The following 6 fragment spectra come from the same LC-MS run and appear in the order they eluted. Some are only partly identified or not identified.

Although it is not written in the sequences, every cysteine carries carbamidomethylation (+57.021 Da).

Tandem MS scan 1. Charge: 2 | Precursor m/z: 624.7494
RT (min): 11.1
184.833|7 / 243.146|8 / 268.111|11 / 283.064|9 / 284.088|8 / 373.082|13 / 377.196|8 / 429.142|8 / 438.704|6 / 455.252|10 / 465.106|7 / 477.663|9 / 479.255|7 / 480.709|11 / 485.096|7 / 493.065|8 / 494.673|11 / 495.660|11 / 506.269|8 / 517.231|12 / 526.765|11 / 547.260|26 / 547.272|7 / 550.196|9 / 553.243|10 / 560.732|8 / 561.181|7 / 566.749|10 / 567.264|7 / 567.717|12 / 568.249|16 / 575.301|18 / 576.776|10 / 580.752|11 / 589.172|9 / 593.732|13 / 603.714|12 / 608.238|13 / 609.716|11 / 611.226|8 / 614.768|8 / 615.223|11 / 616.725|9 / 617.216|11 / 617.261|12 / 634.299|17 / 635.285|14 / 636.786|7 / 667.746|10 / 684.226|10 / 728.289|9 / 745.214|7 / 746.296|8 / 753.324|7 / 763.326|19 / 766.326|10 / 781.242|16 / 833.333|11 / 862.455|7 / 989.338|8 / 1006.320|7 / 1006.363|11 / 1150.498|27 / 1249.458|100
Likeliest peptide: ELY[Phospho]ESNGSNR - very likely, 90%
Annotation:
184.833|7 n/a / 243.146|8 n/a / 268.111|11 n/a / 283.064|9 n/a / 284.088|8 n/a / 373.082|13 n/a / 377.196|8 n/a / 429.142|8 n/a / 438.704|6 n/a / 455.252|10 n/a / 465.106|7 n/a / 477.663|9 n/a / 479.255|7 n/a / 480.709|11 n/a / 485.096|7 n/a / 493.065|8 n/a / 494.673|11 y8-H2O++ / 495.660|11 n/a / 506.269|8 n/a / 517.231|12 n/a / 526.765|11 n/a / 547.260|26 y5+ / 547.272|7 n/a / 550.196|9 n/a / 553.243|10 n/a / 560.732|8 n/a / 561.181|7 n/a / 566.749|10 n/a / 567.264|7 n/a / 567.717|12 n/a / 568.249|16 n/a / 575.301|18 n/a / 576.776|10 n/a / 580.752|11 n/a / 589.172|9 n/a / 593.732|13 n/a / 603.714|12 n/a / 608.238|13 n/a / 609.716|11 n/a / 611.226|8 n/a / 614.768|8 n/a / 615.223|11 n/a / 616.725|9 n/a / 617.216|11 n/a / 617.261|12 y6-NH3+ / 634.299|17 y6+ / 635.285|14 n/a / 636.786|7 n/a / 667.746|10 n/a / 684.226|10 b5-H2O+ / 728.289|9 n/a / 745.214|7 n/a / 746.296|8 y7-NH3+ / 753.324|7 n/a / 763.326|19 y7+ / 766.326|10 n/a / 781.242|16 n/a / 833.333|11 n/a / 862.455|7 n/a / 989.338|8 y8-NH3+ / 1006.320|7 n/a / 1006.363|11 y8+ / 1150.498|27 n/a / 1249.458|100 n/a

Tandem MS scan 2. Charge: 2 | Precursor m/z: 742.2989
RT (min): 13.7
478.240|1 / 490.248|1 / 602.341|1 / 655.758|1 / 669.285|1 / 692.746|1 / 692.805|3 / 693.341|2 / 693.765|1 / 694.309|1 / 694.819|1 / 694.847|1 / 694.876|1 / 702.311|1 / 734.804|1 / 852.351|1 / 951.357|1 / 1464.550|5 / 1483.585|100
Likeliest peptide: SSFREEDNTY[Phospho]R - toss-up, 40%; else SSFREEDNT[Phospho]YR - long shot, 15%
Annotation (best match):
478.240|1 b4+ / 490.248|1 n/a / 602.341|1 n/a / 655.758|1 n/a / 669.285|1 n/a / 692.746|1 n/a / 692.805|3 n/a / 693.341|2 n/a / 693.765|1 n/a / 694.309|1 n/a / 694.819|1 n/a / 694.847|1 n/a / 694.876|1 n/a / 702.311|1 n/a / 734.804|1 n/a / 852.351|1 n/a / 951.357|1 n/a / 1464.550|5 n/a / 1483.585|100 precursor+

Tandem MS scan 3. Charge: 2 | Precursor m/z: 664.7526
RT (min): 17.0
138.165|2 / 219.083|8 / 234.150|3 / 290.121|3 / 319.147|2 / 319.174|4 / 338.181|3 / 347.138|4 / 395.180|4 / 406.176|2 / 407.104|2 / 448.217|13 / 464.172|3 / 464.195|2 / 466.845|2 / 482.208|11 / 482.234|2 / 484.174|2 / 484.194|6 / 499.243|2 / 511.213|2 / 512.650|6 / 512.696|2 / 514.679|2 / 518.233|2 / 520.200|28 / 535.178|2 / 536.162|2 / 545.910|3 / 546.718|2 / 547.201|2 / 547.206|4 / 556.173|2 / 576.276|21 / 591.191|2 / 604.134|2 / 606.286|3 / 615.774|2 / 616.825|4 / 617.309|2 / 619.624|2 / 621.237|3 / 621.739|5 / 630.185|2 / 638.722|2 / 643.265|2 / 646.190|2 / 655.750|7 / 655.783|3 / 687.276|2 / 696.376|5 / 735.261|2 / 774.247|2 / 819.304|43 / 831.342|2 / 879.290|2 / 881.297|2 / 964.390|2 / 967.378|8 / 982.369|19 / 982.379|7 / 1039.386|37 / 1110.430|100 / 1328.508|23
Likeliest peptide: SMAGYY[Phospho]QESGR - very likely, 95%
Annotation:
138.165|2 n/a / 219.083|8 b2+ / 234.150|3 n/a / 290.121|3 b3+ / 319.147|2 a4+ / 319.174|4 y3+ / 338.181|3 n/a / 347.138|4 b4+ / 395.180|4 n/a / 406.176|2 n/a / 407.104|2 int YY[Phospho] / 448.217|13 y4+ / 464.172|3 n/a / 464.195|2 n/a / 466.845|2 n/a / 482.208|11 n/a / 482.234|2 n/a / 484.174|2 n/a / 484.194|6 n/a / 499.243|2 n/a / 511.213|2 n/a / 512.650|6 n/a / 512.696|2 n/a / 514.679|2 n/a / 518.233|2 n/a / 520.200|28 y8++ / 535.178|2 n/a / 536.162|2 n/a / 545.910|3 n/a / 546.718|2 y9-H2O++ / 547.201|2 y9-NH3++ / 547.206|4 n/a / 556.173|2 n/a / 576.276|21 y5+ / 591.191|2 n/a / 604.134|2 n/a / 606.286|3 n/a / 615.774|2 precursor-H3PO4++ / 616.825|4 n/a / 617.309|2 n/a / 619.624|2 n/a / 621.237|3 y10++ / 621.739|5 y10++ 13C / 630.185|2 n/a / 638.722|2 n/a / 643.265|2 n/a / 646.190|2 n/a / 655.750|7 precursor-H2O++ / 655.783|3 n/a / 687.276|2 n/a / 696.376|5 n/a / 735.261|2 n/a / 774.247|2 n/a / 819.304|43 y6+ / 831.342|2 n/a / 879.290|2 n/a / 881.297|2 b7+ / 964.390|2 n/a / 967.378|8 n/a / 982.369|19 y7+ / 982.379|7 n/a / 1039.386|37 y8+ / 1110.430|100 y9+ / 1328.508|23 precursor+

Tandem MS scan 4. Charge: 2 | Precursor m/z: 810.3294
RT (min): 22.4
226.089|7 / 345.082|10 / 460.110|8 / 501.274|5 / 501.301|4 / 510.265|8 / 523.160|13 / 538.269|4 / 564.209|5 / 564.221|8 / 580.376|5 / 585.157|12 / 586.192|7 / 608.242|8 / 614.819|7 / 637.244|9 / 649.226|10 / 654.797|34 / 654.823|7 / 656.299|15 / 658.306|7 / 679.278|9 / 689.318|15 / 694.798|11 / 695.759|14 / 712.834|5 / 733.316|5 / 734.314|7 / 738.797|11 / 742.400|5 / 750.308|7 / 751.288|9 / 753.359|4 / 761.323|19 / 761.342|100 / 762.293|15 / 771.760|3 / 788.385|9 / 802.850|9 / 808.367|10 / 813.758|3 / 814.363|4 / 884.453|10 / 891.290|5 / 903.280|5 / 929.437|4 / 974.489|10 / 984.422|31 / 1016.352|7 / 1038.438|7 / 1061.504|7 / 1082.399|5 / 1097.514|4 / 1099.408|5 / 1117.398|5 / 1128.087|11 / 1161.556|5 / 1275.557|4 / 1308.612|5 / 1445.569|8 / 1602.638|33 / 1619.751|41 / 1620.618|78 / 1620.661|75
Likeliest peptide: SGS[Phospho]PNLPHSVSSY[Phospho]K - likely, 80%
Annotation:
226.089|7 n/a / 345.082|10 n/a / 460.110|8 n/a / 501.274|5 n/a / 501.301|4 n/a / 510.265|8 n/a / 523.160|13 b5+ / 538.269|4 b6-H3PO4+ / 564.209|5 y4+ / 564.221|8 n/a / 580.376|5 n/a / 585.157|12 n/a / 586.192|7 n/a / 608.242|8 n/a / 614.819|7 n/a / 637.244|9 n/a / 649.226|10 n/a / 654.797|34 y11++ / 654.823|7 n/a / 656.299|15 n/a / 658.306|7 n/a / 679.278|9 n/a / 689.318|15 y12-H3PO4++ / 694.798|11 n/a / 695.759|14 n/a / 712.834|5 n/a / 733.316|5 n/a / 734.314|7 n/a / 738.797|11 n/a / 742.400|5 n/a / 750.308|7 y6+ / 751.288|9 n/a / 753.359|4 n/a / 761.323|19 n/a / 761.342|100 precursor-H3PO4++ / 762.293|15 n/a / 771.760|3 n/a / 788.385|9 n/a / 802.850|9 n/a / 808.367|10 n/a / 813.758|3 n/a / 814.363|4 n/a / 884.453|10 n/a / 891.290|5 n/a / 903.280|5 n/a / 929.437|4 n/a / 974.489|10 n/a / 984.422|31 y8+ / 1016.352|7 n/a / 1038.438|7 b10-H2O+ / 1061.504|7 n/a / 1082.399|5 n/a / 1097.514|4 y9+ / 1099.408|5 n/a / 1117.398|5 n/a / 1128.087|11 n/a / 1161.556|5 n/a / 1275.557|4 n/a / 1308.612|5 y11+ / 1445.569|8 n/a / 1602.638|33 n/a / 1619.751|41 n/a / 1620.618|78 n/a / 1620.661|75 n/a

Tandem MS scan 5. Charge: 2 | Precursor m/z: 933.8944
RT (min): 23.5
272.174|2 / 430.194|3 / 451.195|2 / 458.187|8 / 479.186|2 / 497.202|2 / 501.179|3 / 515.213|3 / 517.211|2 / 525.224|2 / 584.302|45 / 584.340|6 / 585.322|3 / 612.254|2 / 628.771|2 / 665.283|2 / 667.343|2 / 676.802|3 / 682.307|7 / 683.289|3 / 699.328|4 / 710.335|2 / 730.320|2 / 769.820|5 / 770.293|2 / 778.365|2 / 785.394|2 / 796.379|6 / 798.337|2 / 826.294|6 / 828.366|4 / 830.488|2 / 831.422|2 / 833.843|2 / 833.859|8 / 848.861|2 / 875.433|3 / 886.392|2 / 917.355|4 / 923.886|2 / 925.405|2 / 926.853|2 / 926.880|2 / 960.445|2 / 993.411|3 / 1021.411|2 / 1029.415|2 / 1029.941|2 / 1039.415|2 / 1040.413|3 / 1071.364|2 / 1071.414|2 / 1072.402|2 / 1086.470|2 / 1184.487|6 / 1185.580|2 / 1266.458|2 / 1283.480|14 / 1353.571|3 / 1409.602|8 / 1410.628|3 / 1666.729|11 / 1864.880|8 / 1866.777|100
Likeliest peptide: EAAGEGPALY[Phospho]EDPPDQK - near certain, 99%
Annotation:
272.174|2 n/a / 430.194|3 a5+ / 451.195|2 n/a / 458.187|8 b5+ / 479.186|2 n/a / 497.202|2 b6-H2O+ / 501.179|3 n/a / 515.213|3 b6+ / 517.211|2 n/a / 525.224|2 n/a / 584.302|45 y5+ / 584.340|6 n/a / 585.322|3 n/a / 612.254|2 b7+ / 628.771|2 n/a / 665.283|2 b8-H2O+ / 667.343|2 n/a / 676.802|3 y11++ / 682.307|7 y6-NH3+ / 683.289|3 b8+ / 699.328|4 y6+ / 710.335|2 n/a / 730.320|2 n/a / 769.820|5 y13++ / 770.293|2 n/a / 778.365|2 b9-H2O+ / 785.394|2 n/a / 796.379|6 b9+ / 798.337|2 y14++ / 826.294|6 n/a / 828.366|4 y7+ / 830.488|2 n/a / 831.422|2 n/a / 833.843|2 n/a / 833.859|8 y15++ / 848.861|2 n/a / 875.433|3 n/a / 886.392|2 n/a / 917.355|4 n/a / 923.886|2 n/a / 925.405|2 n/a / 926.853|2 n/a / 926.880|2 n/a / 960.445|2 n/a / 993.411|3 n/a / 1021.411|2 b10-H2O+ / 1029.415|2 n/a / 1029.941|2 n/a / 1039.415|2 b10+ / 1040.413|3 n/a / 1071.364|2 n/a / 1071.414|2 y8+ / 1072.402|2 n/a / 1086.470|2 n/a / 1184.487|6 y9+ / 1185.580|2 n/a / 1266.458|2 n/a / 1283.480|14 b12+ / 1353.571|3 n/a / 1409.602|8 y12+ / 1410.628|3 n/a / 1666.729|11 y15+ / 1864.880|8 n/a / 1866.777|100 precursor+

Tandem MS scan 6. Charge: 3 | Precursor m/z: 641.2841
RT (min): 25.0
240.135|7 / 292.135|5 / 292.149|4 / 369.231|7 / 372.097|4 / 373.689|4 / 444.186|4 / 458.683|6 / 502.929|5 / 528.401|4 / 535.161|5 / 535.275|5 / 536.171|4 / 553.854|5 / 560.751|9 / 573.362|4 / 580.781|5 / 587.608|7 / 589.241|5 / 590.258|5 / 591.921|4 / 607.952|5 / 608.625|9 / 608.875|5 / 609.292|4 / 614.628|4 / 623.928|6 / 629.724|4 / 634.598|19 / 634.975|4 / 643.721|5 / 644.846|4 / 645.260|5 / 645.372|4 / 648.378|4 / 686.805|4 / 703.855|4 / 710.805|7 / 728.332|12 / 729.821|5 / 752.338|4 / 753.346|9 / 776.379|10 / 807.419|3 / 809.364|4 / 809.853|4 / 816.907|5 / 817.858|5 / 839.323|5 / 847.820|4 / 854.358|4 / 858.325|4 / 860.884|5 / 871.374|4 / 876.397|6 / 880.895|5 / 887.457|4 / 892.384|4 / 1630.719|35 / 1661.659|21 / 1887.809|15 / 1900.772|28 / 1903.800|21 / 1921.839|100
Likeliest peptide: Y[Phospho]QYGGLNSGRPVT[Phospho]PPR - toss-up, 55%; else YQY[Phospho]GGLNSGRPVT[Phospho]PPR - long shot, 35%
Annotation (best match):
240.135|7 n/a / 292.135|5 n/a / 292.149|4 n/a / 369.231|7 y3+ / 372.097|4 b2+ / 373.689|4 y6++ / 444.186|4 n/a / 458.683|6 n/a / 502.929|5 n/a / 528.401|4 n/a / 535.161|5 b3+ / 535.275|5 n/a / 536.171|4 n/a / 553.854|5 n/a / 560.751|9 n/a / 573.362|4 n/a / 580.781|5 y10++ / 587.608|7 n/a / 589.241|5 n/a / 590.258|5 n/a / 591.921|4 n/a / 607.952|5 n/a / 608.625|9 precursor-H3PO4+++ / 608.875|5 n/a / 609.292|4 n/a / 614.628|4 n/a / 623.928|6 n/a / 629.724|4 n/a / 634.598|19 n/a / 634.975|4 n/a / 643.721|5 n/a / 644.846|4 n/a / 645.260|5 n/a / 645.372|4 n/a / 648.378|4 y6-H3PO4+ / 686.805|4 b12++ / 703.855|4 n/a / 710.805|7 n/a / 728.332|12 b13-H3PO4++ / 729.821|5 n/a / 752.338|4 n/a / 753.346|9 n/a / 776.379|10 n/a / 807.419|3 n/a / 809.364|4 n/a / 809.853|4 n/a / 816.907|5 n/a / 817.858|5 n/a / 839.323|5 n/a / 847.820|4 n/a / 854.358|4 n/a / 858.325|4 b7-H2O+ / 860.884|5 n/a / 871.374|4 n/a / 876.397|6 n/a / 880.895|5 n/a / 887.457|4 n/a / 892.384|4 n/a / 1630.719|35 n/a / 1661.659|21 n/a / 1887.809|15 n/a / 1900.772|28 n/a / 1903.800|21 n/a / 1921.839|100 precursor+

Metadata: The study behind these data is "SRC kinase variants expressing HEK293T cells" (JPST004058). This sample is of Homo sapiens origin. Recorded for this sample: strain: HEK293T; material: cell lysate; extract: TiO2 phosphopeptide enrichment. Proteins were subjected to digestion with trypsin.